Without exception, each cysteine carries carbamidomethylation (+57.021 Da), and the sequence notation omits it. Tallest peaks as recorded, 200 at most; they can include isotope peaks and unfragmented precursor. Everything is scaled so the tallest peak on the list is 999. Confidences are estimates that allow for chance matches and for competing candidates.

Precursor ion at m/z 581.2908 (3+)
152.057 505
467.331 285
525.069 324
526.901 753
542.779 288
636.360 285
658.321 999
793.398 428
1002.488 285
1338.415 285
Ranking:
* KYHPDVSKEPDAEAR (possible)
Observed mass: 1740.851 Da
Interpreted peaks: y6 658.321, y9 +SKE 1002.488, b9 2+ 542.779

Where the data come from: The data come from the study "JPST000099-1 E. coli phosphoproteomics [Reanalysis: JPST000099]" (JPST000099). Source organism: Escherichia coli. Recorded for this sample: extract: phosphopeptide enrichment. For digestion, trypsin was used. Mass spectrometer used: TripleTOF 5600.